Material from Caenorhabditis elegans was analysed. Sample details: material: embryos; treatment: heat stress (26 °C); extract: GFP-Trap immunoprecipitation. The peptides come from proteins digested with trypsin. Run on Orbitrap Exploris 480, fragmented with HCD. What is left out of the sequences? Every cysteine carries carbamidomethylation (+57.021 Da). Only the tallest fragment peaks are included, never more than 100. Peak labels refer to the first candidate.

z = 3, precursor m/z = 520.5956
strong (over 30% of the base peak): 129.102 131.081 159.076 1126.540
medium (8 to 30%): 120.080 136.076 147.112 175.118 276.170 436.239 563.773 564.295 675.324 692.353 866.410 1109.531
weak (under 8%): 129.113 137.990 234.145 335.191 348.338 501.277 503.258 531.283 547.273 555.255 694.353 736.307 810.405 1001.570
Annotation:
- 147.112: y1
- 234.145: y2
- 335.191: y3
- 436.239: y4
- 564.295: y5
- 692.353: y6
- 866.410: y8
- 1126.540: y10
- 563.773: y10^2+
- 159.076: b2
- 531.283: b5
- 694.353: b6
- 129.102: y1-18
- 547.273: y5-17
- 675.324: y6-17
- 555.255: y10-17^2+
- 131.081: a2
- 276.170: internal-FK
- 120.080: imm. F
- 136.076: imm. Y
Possible sequences:
1. SAFKPYSSQQTTSK (prob. 99%)
Formula: C68H106N18O24
Theoretical neutral mass: 1558.7627 Da
Error: +1.4 ppm
Cleavages seen: 10 of 13
Protein: Serine/threonine-protein kinase sel-5 (sel-5, G5ECQ3)
Residues: 535-548
Order taken from the database: S1-A2, F3-K4